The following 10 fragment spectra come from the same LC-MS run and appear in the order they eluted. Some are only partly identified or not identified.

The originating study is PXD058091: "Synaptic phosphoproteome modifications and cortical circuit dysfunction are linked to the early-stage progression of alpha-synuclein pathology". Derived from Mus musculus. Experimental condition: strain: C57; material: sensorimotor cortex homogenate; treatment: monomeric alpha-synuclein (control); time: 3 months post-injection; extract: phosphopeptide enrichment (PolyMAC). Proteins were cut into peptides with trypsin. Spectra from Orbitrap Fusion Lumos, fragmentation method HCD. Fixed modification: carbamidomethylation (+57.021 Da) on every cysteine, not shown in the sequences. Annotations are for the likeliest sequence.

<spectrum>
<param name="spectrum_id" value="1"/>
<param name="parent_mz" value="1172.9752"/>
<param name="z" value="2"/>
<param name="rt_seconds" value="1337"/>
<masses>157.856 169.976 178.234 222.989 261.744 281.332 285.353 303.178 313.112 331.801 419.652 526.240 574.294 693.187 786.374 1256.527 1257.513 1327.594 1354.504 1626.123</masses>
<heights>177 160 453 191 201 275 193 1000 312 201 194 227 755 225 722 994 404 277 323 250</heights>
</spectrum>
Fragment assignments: y2 +QR at 303.178 | y5 +GVD at 574.294 | y7 +PD at 786.374 | y12 at 1354.504 | y12-H3PO4 at 1256.527 | y13-H3PO4 at 1327.594
Peptide: SSSSVSPSSNAPGSCS(ph)PDGVDQR
How sure: 0.50
Other possibilities: SSSSVSPSSNAPGS(ph)CSPDGVDQR, probability 0.10
Too few site-determining ions to place the modification firmly.
Observed mass: 2343.936 Da

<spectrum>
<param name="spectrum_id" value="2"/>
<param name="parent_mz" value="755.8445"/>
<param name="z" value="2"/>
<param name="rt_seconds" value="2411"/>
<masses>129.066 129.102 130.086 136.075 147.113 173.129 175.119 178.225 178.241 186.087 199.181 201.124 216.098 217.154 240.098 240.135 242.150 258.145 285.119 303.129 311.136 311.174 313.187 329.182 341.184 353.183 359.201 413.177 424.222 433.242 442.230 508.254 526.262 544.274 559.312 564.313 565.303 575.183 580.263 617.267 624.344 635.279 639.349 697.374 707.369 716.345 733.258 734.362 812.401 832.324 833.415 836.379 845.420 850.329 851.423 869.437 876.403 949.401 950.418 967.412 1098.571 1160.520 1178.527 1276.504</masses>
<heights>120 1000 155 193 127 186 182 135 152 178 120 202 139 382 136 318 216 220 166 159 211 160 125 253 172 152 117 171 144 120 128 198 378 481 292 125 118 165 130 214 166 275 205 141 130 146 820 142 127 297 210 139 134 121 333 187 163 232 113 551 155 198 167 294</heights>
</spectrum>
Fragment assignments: y2 +VV at 217.154 | y6 at 559.312 | y10 at 967.412 | b2 +AG at 129.066 | b3 +I at 242.150 | b4 +S at 329.182 | b6 +SQ at 544.274 | y10-H3PO4 at 869.437 | y10-H2O at 949.401 | b4-H2O at 311.174 | b6-H2O at 526.262 | internal-GIS-H2O at 240.135 | internal-GIS at 258.145 | internal-SSQ-H2O at 285.119 | internal-SSQ at 303.129 | internal-PSGTV at 442.230
Peptide: AGISSQPGSS(ph)PSGTVV
How sure: 0.70
Other possibilities: AGISSQPGS(ph)SPSGTVV, probability 0.15
Too few site-determining ions to place the modification firmly.
Source protein: Dystrophia myotonica-containing WD repeat motif (Dmwd, E9Q6J8); Observed mass: 1509.674 Da

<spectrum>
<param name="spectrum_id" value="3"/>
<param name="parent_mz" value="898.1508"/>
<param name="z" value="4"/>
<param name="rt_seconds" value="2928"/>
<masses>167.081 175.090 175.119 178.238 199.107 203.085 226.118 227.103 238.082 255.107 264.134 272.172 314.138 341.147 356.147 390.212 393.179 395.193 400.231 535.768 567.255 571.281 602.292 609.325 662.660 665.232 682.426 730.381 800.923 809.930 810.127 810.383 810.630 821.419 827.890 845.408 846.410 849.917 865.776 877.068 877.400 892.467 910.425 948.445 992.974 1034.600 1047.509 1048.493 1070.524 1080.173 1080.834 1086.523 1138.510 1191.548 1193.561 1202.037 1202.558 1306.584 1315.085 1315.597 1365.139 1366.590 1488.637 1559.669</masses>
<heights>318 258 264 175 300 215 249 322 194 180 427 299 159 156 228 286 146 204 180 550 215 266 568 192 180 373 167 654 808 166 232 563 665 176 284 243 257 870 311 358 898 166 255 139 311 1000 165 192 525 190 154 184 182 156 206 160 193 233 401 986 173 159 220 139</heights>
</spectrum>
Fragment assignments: y1 +R at 175.119 | y3 +QS at 390.212 | y5 +PD at 602.292 | y6 +K at 730.381 | y7 +D at 845.408 | y9 +PQ at 1070.524 | y9++ at 535.768 | y10++ +A at 571.281 | y17++ at 992.974 | y21++ at 1202.037 | y23++ +PE at 1315.085 | y23+++ at 877.068 | y29++++ at 810.127 | y23-NH3++ at 1306.584 | b3-H3PO4 at 255.107 | internal-PQD at 341.147 | internal-PEE at 356.147 | internal-PPESVV at 609.325 | y29++++ isotope at 810.383 | y29++++ 2nd isotope at 810.630 | y7 isotope at 846.410 | y23+++ isotope at 877.400 | y23++ isotope at 1315.597
Peptide: GQS(ph)PPESVVPEESSDVREGCLEAPQDKPDQSR
How sure: 0.80
Other possibilities: GQSPPES(ph)VVPEESSDVREGCLEAPQDKPDQSR, probability 0.10
Too few site-determining ions to place the modification firmly.
Source protein: Serine/threonine-protein kinase LMTK2 (Lmtk2, Q3TYD6); Observed mass: 3588.574 Da

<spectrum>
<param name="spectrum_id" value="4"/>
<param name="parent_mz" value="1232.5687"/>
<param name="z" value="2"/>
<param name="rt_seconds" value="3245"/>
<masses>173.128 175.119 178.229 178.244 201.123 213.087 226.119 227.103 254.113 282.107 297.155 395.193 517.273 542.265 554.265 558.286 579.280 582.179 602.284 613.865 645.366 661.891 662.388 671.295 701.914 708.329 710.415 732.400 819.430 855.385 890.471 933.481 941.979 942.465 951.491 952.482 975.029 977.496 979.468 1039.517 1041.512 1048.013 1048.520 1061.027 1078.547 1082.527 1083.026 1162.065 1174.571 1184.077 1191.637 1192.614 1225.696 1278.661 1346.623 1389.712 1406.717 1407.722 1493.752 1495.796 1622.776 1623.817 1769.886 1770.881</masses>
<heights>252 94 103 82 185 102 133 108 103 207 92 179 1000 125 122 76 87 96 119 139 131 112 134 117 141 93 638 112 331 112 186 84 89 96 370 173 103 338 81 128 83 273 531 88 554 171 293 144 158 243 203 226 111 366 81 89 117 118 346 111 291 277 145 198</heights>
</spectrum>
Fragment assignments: y1 +R at 175.119 | y5 at 517.273 | y6 +K at 645.366 | y7 +S at 732.400 | y8 +S at 819.430 | y9 +A at 890.471 | y10 +S at 977.496 | y11 +T at 1078.547 | y12 +L at 1191.637 | y13 +S at 1278.661 | y14 +Q at 1406.717 | y15 +S at 1493.752 | y16 +E at 1622.776 | y17 +F at 1769.886 | y18++ +L at 941.979 | y20++ +PD at 1048.013 | b5 at 582.179 | y14-NH3 at 1389.712 | y20-NH3++ at 1039.517 | y21-H3PO4++ at 1082.527 | internal-SL-CO at 173.128 | internal-SL at 201.123 | internal-PD at 213.087 | internal-PDLFE at 602.284 | y20++ isotope at 1048.520 | y21-H3PO4++ isotope at 1083.026 | y14 isotope at 1407.722 | y17 isotope at 1770.881
Peptide: TTS(ph)PDLFESQSLTSASSKPSSAR
How sure: 0.95
Precursor mass error: +2.5 ppm; Source protein: Epsin-2 (Epn2, Q8CHU3); Observed mass: 2463.123 Da; Residues whose order the peaks leave open: T1-S3, P4-D5, P19-A22

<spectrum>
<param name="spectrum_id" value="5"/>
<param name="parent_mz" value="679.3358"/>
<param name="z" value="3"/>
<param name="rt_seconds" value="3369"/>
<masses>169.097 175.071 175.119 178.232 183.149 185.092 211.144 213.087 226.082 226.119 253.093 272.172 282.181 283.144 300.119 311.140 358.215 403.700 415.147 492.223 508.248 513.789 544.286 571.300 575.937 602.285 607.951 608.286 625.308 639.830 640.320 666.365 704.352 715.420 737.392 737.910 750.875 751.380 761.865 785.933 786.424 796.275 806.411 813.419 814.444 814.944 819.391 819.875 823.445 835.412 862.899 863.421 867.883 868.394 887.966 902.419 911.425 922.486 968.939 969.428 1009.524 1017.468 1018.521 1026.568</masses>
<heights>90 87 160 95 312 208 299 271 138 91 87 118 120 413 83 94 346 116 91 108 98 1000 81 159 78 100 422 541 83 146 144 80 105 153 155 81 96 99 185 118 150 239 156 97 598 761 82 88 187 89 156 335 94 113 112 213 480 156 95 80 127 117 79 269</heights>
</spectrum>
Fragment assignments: y1 +R at 175.119 | y8 at 922.486 | y13++ at 750.875 | b2 +YF at 311.140 | y5-NH3 at 608.286 | y12-H3PO4++ at 666.365 | y15-H3PO4++ at 785.933 | y16-H3PO4++ at 814.444 | a2 at 283.144 | internal-GPA at 226.119 | y13++ isotope at 751.380 | y16-H3PO4++ isotope at 814.944
Peptide: YFGPAAALRS(ph)PLSNHAQR
How sure: 0.95
Precursor mass error: +3.3 ppm; Source protein: Mitogen-activated protein kinase kinase kinase 13 (Map3k13, Q1HKZ5); Observed mass: 2034.986 Da; Residues whose order the peaks leave open: Y1-F2, G3-A5, A6-S10, P11-Q17

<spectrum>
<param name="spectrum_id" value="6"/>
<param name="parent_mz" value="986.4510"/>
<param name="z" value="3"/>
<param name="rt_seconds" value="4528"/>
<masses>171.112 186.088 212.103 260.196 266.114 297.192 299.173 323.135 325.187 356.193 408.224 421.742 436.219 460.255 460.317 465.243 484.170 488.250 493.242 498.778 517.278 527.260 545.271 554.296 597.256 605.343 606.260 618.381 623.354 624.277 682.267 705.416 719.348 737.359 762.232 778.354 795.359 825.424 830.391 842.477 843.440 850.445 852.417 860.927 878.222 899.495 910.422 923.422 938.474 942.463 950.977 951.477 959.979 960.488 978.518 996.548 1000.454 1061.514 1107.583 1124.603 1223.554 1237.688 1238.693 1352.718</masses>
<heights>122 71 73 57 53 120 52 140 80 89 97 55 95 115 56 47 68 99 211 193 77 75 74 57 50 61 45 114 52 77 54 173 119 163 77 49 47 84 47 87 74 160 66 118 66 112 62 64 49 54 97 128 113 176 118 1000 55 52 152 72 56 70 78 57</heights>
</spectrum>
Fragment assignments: y2 +IK at 260.196 | y4 +SL at 460.317 | y6 +SA at 618.381 | y7 +S at 705.416 | y8 +H at 842.477 | y8++ at 421.742 | y9 +G at 899.495 | y10 +P at 996.548 | y10++ at 498.778 | y11 +Q at 1124.603 | y12 +L at 1237.688 | y13 +D at 1352.718 | b2 +GL at 171.112 | b3 +Q at 299.173 | b4 +G at 356.193 | b7 +PGL at 623.354 | b9 +GY at 843.440 | y11-NH3 at 1107.583 | y11-NH3++ at 554.296 | b5-NH3 at 436.219 | b6-NH3 at 493.242 | b7-H2O at 605.343 | b9-H2O at 825.424 | internal-QG at 186.088 | internal-GPG at 212.103 | internal-GPGL at 325.187 | internal-PGLGY at 488.250 | y12 isotope at 1238.693
Peptide: GLQGPGLGYPTS(ph)S(ph)TEDLQPGHSSASLIK
How sure: 0.30
Other possibilities: GLQGPGLGYPT(ph)S(ph)STEDLQPGHSSASLIK, probability 0.15; GLQGPGLGYPT(ph)SS(ph)TEDLQPGHSSASLIK, probability 0.15; GLQGPGLGYPTSS(ph)T(ph)EDLQPGHSSASLIK, probability 0.15
Too few site-determining ions to place the modification firmly.
Observed mass: 2956.331 Da

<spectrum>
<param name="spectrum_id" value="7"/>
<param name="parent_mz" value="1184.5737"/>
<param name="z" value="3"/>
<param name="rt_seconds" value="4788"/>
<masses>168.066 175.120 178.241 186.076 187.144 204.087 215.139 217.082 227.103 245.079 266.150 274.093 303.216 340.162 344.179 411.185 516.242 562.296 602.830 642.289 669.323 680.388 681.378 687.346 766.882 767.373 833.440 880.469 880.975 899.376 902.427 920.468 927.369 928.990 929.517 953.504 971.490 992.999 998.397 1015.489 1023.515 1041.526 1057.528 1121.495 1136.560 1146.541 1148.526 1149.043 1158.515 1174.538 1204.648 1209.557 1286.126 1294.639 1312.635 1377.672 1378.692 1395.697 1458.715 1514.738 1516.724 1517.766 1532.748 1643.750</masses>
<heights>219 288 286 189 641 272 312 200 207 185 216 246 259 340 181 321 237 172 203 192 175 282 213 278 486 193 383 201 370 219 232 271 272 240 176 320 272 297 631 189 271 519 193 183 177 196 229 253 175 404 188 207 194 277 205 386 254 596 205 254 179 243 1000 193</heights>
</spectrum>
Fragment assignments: y1 +R at 175.120 | y7 at 687.346 | y7++ at 344.179 | y11 at 1041.526 | y15 at 1395.697 | y19++ at 880.469 | y20++ +P at 928.990 | y7-H2O at 669.323 | y11-H2O at 1023.515 | y15-NH3 at 1378.692 | y20-NH3++ at 920.468 | y27-H2O++ at 1294.639 | b6-H3PO4 at 680.388 | b9-H2O at 1015.489 | b30-NH3++ at 1516.724 | y19++ isotope at 880.975
Peptide: RLNNLS(ph)PASHLASSS(ph)PPPGLPSGLPSGLPSGSPSR
How sure: 0.20
Other possibilities: RLNNLS(ph)PAS(ph)HLASSSPPPGLPSGLPSGLPSGSPSR, probability 0.15; RLNNLS(ph)PASHLAS(ph)SSPPPGLPSGLPSGLPSGSPSR, probability 0.10; RLNNLS(ph)PASHLASS(ph)SPPPGLPSGLPSGLPSGSPSR, probability 0.05
Too few site-determining ions to place the modification firmly.
Observed mass: 3550.699 Da

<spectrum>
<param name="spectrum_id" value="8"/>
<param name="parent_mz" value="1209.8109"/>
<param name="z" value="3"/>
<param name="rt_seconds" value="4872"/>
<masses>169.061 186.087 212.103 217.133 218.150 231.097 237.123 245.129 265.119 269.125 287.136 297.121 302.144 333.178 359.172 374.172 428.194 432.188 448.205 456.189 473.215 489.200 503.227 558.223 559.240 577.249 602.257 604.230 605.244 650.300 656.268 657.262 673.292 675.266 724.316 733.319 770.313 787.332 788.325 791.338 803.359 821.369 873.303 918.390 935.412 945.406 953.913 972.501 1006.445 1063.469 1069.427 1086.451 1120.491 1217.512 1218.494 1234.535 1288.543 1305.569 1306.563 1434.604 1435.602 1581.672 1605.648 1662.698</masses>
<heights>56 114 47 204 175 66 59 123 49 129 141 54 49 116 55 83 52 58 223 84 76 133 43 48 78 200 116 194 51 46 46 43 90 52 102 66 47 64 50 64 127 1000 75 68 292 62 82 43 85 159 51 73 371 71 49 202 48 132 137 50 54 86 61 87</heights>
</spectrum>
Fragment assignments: y2 +AK at 218.150 | y3 +D at 333.178 | y4 +D at 448.205 | y5 +E at 577.249 | y6 +F at 724.316 | y7 +P at 821.369 | y8 +N at 935.412 | y9 +A at 1006.445 | y10 +G at 1063.469 | y11 +G at 1120.491 | y12 +N at 1234.535 | y13 +A at 1305.569 | y14 +E at 1434.604 | y17 +GGN at 1662.698 | y19++ +PF at 953.913 | b2 +GQ at 186.087 | b3 +T at 287.136 | y5-H2O at 559.240 | y7-H2O at 803.359 | y8-NH3 at 918.390 | y12-NH3 at 1217.512 | y13-NH3 at 1288.543 | y19-NH3++ at 945.406 | b2-NH3 at 169.061 | b3-H2O at 269.125 | b4-H2O at 432.188 | b5-H2O at 503.227 | b7-H2O at 733.319 | internal-NP at 212.103 | internal-PF-CO at 217.133 | internal-TE at 231.097 | internal-TY-CO at 237.123 | internal-PF at 245.129 | internal-TY at 265.119 | internal-NPF at 359.172 | internal-PFE at 374.172 | internal-PFGGN at 473.215 | internal-PFED at 489.200 | internal-PFGGNE at 602.257 | internal-PFEDD at 604.230 | internal-PFEDDA at 675.266 | y13 isotope at 1306.563 | y14 isotope at 1435.602
Peptide: GQTYATEWS(ph)DDESGNPFGGNEANGGANPFEDDAK
How sure: 0.40
Other possibilities: GQTYAT(ph)EWSDDESGNPFGGNEANGGANPFEDDAK, probability 0.35; GQTYATEWSDDES(ph)GNPFGGNEANGGANPFEDDAK, probability 0.20
Too few site-determining ions to place the modification firmly.
Source protein: Protein kinase C and casein kinase substrate in neurons protein 1 (Pacsin1, Q61644); Observed mass: 3626.411 Da

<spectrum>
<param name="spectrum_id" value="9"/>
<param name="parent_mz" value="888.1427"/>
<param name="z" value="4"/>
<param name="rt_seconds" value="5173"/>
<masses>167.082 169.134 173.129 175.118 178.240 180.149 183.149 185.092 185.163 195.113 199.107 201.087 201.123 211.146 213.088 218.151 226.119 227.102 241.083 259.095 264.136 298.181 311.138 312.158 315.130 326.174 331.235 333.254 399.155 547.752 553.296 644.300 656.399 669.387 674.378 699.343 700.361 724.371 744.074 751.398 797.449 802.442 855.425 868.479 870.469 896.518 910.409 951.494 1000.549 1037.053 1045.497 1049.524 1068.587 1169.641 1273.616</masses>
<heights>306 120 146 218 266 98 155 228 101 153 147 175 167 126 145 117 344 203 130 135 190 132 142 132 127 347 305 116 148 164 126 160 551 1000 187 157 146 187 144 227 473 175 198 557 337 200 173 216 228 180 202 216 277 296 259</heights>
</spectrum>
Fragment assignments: y1 +R at 175.118 | y5 at 669.387 | y6 +Q at 797.449 | y7 +V at 896.518 | y9 +TA at 1068.587 | y10 +T at 1169.641 | y16++ at 868.479 | b2 +LS at 201.123 | b6 at 644.300 | b3-H2O at 312.158 | a2 at 173.129 | internal-EGQ at 315.130
Peptide: LSEEGQEDS(ph)GPEDPPS(ph)PPTGTLTTAVQPFHLR
How sure: 0.75
Other possibilities: LS(ph)EEGQEDSGPEDPPS(ph)PPTGTLTTAVQPFHLR, probability 0.10
Too few site-determining ions to place the modification firmly.
Source protein: U5 small nuclear ribonucleoprotein TSSC4 (Tssc4, Q9JHE7); Observed mass: 3548.542 Da

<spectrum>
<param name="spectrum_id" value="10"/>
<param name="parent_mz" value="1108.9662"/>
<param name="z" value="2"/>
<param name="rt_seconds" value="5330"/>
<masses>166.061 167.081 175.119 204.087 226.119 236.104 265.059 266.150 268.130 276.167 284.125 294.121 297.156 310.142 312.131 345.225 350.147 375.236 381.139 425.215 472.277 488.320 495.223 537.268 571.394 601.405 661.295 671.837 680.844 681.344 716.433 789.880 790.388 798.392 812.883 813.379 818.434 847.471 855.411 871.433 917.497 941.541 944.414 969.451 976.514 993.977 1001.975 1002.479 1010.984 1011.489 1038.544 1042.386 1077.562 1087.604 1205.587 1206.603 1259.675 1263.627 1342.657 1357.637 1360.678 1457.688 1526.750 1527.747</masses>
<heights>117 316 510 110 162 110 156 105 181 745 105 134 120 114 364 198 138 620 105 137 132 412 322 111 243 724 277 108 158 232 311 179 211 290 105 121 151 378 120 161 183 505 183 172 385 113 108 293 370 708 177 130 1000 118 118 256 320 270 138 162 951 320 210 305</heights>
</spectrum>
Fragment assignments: y1 +R at 175.119 | y2 +T at 276.167 | y3 +V at 375.236 | y4 +L at 488.320 | y5 +L at 601.405 | y6 +D at 716.433 | y7 +M at 847.471 | y8 +E at 976.514 | y9 +T at 1077.562 | y10 +E at 1206.603 | y11 +G at 1263.627 | y12 +P at 1360.678 | y12++ at 680.844 | y12-H2O at 1342.657 | y12-H2O++ at 671.837 | y14-H3PO4 at 1526.750 | b5-H3PO4 at 495.223 | b10-H3PO4 at 1042.386 | internal-S(ph)P at 265.059 | internal-PGE at 284.125 | y12++ isotope at 681.344 | y14-H3PO4 isotope at 1527.747
Peptide: (pyro)-QSLNS(ph)PS(ph)PGETEMDLLVTR
How sure: 0.75
Other possibilities: (pyro)-QS(ph)LNSPS(ph)PGETEMDLLVTR, probability 0.25
Too few site-determining ions to place the modification firmly.
Observed mass: 2215.918 Da